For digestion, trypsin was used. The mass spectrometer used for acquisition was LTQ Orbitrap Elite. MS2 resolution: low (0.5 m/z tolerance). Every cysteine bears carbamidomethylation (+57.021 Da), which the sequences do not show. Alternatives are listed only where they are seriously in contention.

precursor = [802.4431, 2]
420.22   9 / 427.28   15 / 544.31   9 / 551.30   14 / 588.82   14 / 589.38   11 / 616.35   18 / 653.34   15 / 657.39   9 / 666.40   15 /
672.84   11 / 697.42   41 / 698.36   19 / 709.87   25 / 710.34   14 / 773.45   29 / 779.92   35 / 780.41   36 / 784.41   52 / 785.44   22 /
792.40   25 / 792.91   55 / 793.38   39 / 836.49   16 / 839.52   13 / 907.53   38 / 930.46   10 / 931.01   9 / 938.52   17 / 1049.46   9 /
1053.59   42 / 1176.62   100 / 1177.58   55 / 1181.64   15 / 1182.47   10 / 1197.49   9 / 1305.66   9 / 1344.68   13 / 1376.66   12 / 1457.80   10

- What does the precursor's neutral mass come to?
  It comes to 1602.872 Da, via (m/z − 1.00728) × 2.

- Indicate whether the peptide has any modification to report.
  No modifications to list.

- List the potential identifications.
  1. RQILADAAVDQYIK	very strong, 99%

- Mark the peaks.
  1053.59 b(10), 697.42 b(6), 793.38 parent-H2O++, 907.53 y(8), 698.36 b(6) isotope, 938.52 b(9), 836.49 y(7), 666.40 y(5), 1181.64 b(11), 551.30 y(4), 839.52 b(8), 1344.68 b(12), 672.84 b(12)++, 1457.80 b(13), 1182.47 b(11) isotope, 420.22 b(8)++